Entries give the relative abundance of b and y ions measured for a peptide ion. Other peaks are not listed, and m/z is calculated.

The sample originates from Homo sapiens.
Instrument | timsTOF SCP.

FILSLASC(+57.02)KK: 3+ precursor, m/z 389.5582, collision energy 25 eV
- 397.22 : 1000 [y7^2]
- 593.31 : 986 [y5]
- 374.24 : 918 [b3]
- 261.16 : 794 [b2]
- 706.39 : 781 [y6]
- 793.42 : 644 [y7]
- 435.24 : 630 [y3]
- 522.27 : 123 [y4]

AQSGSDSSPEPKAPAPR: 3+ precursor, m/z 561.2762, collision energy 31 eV
- 741.86 : 1000 [y15^2]
- 440.26 : 878 [y4]
- 736.45 : 815 [y7]
- 320.20 : 689 [y6^2]
- 368.73 : 641 [y7^2]
- 343.21 : 534 [y3]
- 511.30 : 529 [y5]
- 525.29 : 432 [y10^2]
- 698.35 : 427 [y14^2]
- 287.14 : 320 [b3]
- 669.84 : 301 [y13^2]
- 962.54 : 286 [y9]
- 626.32 : 277 [y12^2]
- 805.89 : 267 [y16^2]
- 639.39 : 252 [y6]
- 865.49 : 199 [y8]
- 200.10 : 180 [b2]
- 344.16 : 146 [b4]
- 272.17 : 136 [y2]
- 568.81 : 117 [y11^2]
- 481.77 : 97 [y9^2]
- 1049.57 : 92 [y10]

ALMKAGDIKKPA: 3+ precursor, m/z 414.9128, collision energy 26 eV
- 529.80 : 1000 [y10^2]
- 364.72 : 782 [y7^2]
- 464.28 : 664 [y9^2]
- 443.30 : 588 [y4]
- 315.20 : 521 [y3]
- 572.32 : 302 [b6]

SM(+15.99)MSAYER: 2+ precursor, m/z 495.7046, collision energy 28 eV
- 756.33 : 1000 [y6]
- 625.29 : 935 [y5]
- 538.26 : 361 [y4]
- 453.15 : 332 [b4]
- 235.07 : 258 [b2]
- 304.16 : 193 [y2]
- 467.22 : 180 [y3]
- 366.12 : 160 [b3]

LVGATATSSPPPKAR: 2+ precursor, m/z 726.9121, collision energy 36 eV
- 374.25 : 1000 [y3]
- 752.44 : 937 [y7]
- 665.41 : 873 [y6]
- 940.52 : 603 [y9]
- 839.47 : 413 [y8]
- 1112.61 : 159 [y11]

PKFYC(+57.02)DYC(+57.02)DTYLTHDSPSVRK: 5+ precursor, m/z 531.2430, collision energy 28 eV
- 463.25 : 1000 [y8^2]
- 513.77 : 623 [y9^2]
- 487.71 : 573 [b7^2]
- 489.31 : 539 [y4]
- 839.90 : 539 [y14^2]
- 673.40 : 531 [y6]
- 586.37 : 510 [y5]
- 651.84 : 490 [y11^2]
- 974.41 : 448 [b7]
- 373.22 : 434 [b3]
- 406.18 : 427 [b6^2]
- 759.88 : 392 [y13^2]
- 925.48 : 329 [y8]
- 811.34 : 322 [b6]
- 570.31 : 315 [y10^2]
- 625.24 : 287 [b9^2]
- 536.29 : 266 [b4]
- 702.37 : 238 [y12^2]
- 788.43 : 189 [y7]
- 1026.53 : 126 [y9]

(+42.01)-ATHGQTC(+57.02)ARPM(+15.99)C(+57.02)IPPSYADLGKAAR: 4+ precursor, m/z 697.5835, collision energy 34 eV
- 615.39 : 1000 [y6]
- 574.81 : 782 [y11^2]
- 623.33 : 765 [y12^2]
- 317.19 : 630 [y3]
- 715.29 : 622 [b12^2]
- 635.28 : 605 [b11^2]
- 445.29 : 588 [y4]
- 502.31 : 563 [y5]
- 912.40 : 563 [b16^2]
- 365.71 : 538 [y7^2]
- 409.18 : 529 [b4]
- 482.76 : 471 [y9^2]
- 401.23 : 462 [y8^2]
- 526.28 : 462 [y10^2]
- 964.52 : 454 [y9]
- 771.83 : 445 [b13^2]
- 801.46 : 437 [y8]
- 352.16 : 386 [b3]
- 537.24 : 378 [b5]
- 1148.61 : 378 [y11]
- 246.16 : 361 [y2]
- 1086.97 : 361 [b19^2]
- 730.42 : 353 [y7]
- 881.93 : 302 [y16^2]
- 1025.46 : 294 [b9]
- 1051.55 : 177 [y10]

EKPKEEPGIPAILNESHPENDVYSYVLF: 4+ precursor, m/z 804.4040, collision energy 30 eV
- 553.30 : 1000 [b10^2]
- 785.36 : 990 [y13^2]
- 504.77 : 781 [b9^2]
- 588.82 : 714 [b11^2]
- 541.30 : 686 [y4]
- 741.38 : 581 [b6]
- 279.17 : 552 [y2]
- 645.36 : 448 [b12^2]
- 612.34 : 409 [b5]
- 895.45 : 295 [b8]
- 483.29 : 229 [b4]
- 1008.54 : 181 [b9]

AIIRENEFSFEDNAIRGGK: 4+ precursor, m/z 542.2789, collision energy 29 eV
- 553.78 : 1000 [y10^2]
- 830.45 : 676 [y8]
- 349.20 : 627 [b6^2]
- 597.30 : 620 [y11^2]
- 480.25 : 613 [y9^2]
- 715.42 : 613 [y7]
- 415.73 : 563 [y8^2]
- 670.83 : 556 [y12^2]
- 959.49 : 486 [y9]
- 530.34 : 458 [y5]
- 358.21 : 416 [y7^2]
- 413.72 : 416 [b7^2]
- 726.34 : 408 [b12^2]
- 301.19 : 394 [y6^2]
- 601.38 : 366 [y6]
- 1106.56 : 359 [y10]
- 417.26 : 352 [y4]
- 261.16 : 345 [y3]
- 826.44 : 331 [b7]
- 697.40 : 246 [b6]

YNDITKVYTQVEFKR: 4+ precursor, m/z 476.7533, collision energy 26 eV
- 579.32 : 1000 [y4]
- 403.73 : 518 [y6^2]
- 454.25 : 397 [y7^2]
- 834.44 : 342 [b7]
- 678.39 : 337 [y5]
- 699.89 : 322 [y11^2]
- 450.28 : 286 [y3]
- 806.45 : 246 [y6]
- 585.32 : 221 [y9^2]
- 303.21 : 216 [y2]
- 393.14 : 181 [b3]
- 278.11 : 176 [b2]
- 907.50 : 116 [y7]

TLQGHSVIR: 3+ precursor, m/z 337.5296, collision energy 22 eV
- 387.27 : 1000 [y3]
- 288.20 : 737 [y2]
- 474.30 : 710 [y4]
- 611.36 : 303 [y5]
- 668.38 : 303 [y6]

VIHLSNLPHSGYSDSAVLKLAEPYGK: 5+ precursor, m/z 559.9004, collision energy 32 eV
- 350.22 : 1000 [b3]
- 578.32 : 725 [b11^2]
- 204.13 : 685 [y2]
- 464.25 : 614 [y4]
- 509.80 : 567 [y9^2]
- 506.29 : 527 [b9^2]
- 638.37 : 527 [y12^2]
- 367.20 : 512 [y3]
- 550.33 : 488 [b5]
- 453.26 : 472 [y8^2]
- 777.46 : 449 [b7]
- 332.67 : 441 [y6^2]
- 760.88 : 378 [b14^2]
- 905.51 : 370 [y8]
- 593.29 : 346 [y5]
- 777.41 : 339 [y7]
- 559.33 : 331 [y10^2]
- 463.30 : 228 [b4]
- 804.39 : 181 [b15^2]
- 1292.16 : 181 [y24^2]
- 389.21 : 173 [y7^2]
- 664.33 : 157 [y6]